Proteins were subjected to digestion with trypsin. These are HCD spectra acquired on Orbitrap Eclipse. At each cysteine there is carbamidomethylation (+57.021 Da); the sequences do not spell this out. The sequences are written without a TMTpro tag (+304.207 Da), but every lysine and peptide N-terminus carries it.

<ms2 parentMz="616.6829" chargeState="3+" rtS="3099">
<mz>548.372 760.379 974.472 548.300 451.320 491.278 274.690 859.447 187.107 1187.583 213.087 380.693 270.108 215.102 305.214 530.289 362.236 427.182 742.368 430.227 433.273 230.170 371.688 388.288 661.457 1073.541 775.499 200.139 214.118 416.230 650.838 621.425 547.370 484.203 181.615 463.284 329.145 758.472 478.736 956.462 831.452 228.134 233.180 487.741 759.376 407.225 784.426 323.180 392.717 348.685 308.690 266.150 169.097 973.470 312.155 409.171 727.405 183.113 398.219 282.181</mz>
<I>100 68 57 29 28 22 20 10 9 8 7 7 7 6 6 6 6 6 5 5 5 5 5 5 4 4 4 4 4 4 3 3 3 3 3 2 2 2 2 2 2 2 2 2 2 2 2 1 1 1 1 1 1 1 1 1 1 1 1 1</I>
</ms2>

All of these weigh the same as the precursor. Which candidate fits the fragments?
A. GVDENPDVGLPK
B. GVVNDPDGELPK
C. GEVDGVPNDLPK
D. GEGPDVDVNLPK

The answer is D.

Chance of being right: 0.99
Peak annotations: 187.107 = int. DV-CO; 200.139 = int. NL-CO; 213.087 = int. PD; 214.118 = int. VN; 215.102 = int. DV; 228.134 = int. NL; 270.108 = int. GPD; 274.690 = y2²⁺; 305.214 = tag ion; 312.155 = int. PDV; 329.145 = int. DVN; 362.236 = b1; 427.182 = int. PDVD; 451.320 = y1; 463.284 = a2; 491.278 = b2; 530.289 = b3-H2O; 548.300 = b3; 548.372 = y2; 661.457 = y3; 742.368 = b5-H2O; 758.472 = y4-NH3; 760.379 = b5; 775.499 = y4; 831.452 = a6; 859.447 = b6; 956.462 = b7-H2O; 974.472 = b7; 1073.541 = b8; 1187.583 = b9